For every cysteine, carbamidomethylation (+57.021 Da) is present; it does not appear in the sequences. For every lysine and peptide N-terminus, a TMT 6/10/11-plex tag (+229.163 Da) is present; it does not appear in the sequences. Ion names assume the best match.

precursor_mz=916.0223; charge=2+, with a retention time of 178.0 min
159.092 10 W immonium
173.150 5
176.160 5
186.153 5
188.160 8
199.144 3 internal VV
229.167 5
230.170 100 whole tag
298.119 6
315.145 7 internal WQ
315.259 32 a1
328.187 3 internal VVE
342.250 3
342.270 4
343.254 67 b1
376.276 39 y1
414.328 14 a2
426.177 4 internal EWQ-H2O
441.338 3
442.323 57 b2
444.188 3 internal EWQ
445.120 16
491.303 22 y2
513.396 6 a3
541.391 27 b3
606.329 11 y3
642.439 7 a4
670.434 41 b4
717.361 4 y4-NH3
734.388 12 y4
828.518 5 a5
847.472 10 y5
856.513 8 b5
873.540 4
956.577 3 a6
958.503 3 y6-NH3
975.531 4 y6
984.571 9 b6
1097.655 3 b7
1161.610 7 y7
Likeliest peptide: LVVEWQLQDDK
Conf.: 99%
PTMs: only the fixed ones
Precursor error: +0.4 ppm
Bond coverage: 10 of 10
Source protein: NPC intracellular cholesterol transporter 2 (NPC2, P61916)
Position in protein: 124-134
Protein's organism: Homo sapiens
Neutral mass: 1830.030 Da
Order not fixed by the main ion series: none

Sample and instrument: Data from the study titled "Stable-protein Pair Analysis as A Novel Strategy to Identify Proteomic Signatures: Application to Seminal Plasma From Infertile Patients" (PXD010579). Source organism: Homo sapiens. Sample details: material: seminal plasma. The sample was digested using trypsin. Instrument used: LTQ Orbitrap Velos. Fragmentation used: HCD.